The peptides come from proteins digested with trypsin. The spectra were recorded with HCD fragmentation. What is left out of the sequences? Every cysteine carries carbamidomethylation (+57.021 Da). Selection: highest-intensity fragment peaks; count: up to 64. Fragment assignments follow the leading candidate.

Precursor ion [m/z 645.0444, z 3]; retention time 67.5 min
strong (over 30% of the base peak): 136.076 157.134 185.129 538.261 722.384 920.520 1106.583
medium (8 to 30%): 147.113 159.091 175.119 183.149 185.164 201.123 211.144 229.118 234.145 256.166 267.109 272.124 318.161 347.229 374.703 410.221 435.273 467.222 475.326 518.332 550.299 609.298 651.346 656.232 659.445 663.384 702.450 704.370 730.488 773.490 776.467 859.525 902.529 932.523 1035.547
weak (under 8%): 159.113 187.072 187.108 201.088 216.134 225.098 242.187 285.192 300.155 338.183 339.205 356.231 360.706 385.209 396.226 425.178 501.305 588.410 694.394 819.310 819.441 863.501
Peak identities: 147.113 = y(1), 201.123 = b(2), 216.134 = y(2)-H2O, 234.145 = y(2), 256.166 = ALA internal, 272.124 = EAA internal, 300.155 = VEA internal, 338.183 = b(3), 347.229 = y(3), 356.231 = ALK[Carbamyl] internal, 385.209 = EALA internal, 410.221 = b(8)++, 425.178 = SHEA internal, 467.222 = b(4), 501.305 = y(9)++, 518.332 = y(4), 538.261 = b(5), 651.346 = b(6), 694.394 = a(7), 702.450 = y(6), 704.370 = b(7)-H2O, 722.384 = b(7), 773.490 = y(7), 819.441 = b(8), 902.529 = y(8), 932.523 = b(9)
Peptide: LSHEALAPLVEAALK[Carbamyl]LSK
Posterior probability: 0.65
Alternative assignments: none found
Measured neutral mass: 1932.111 Da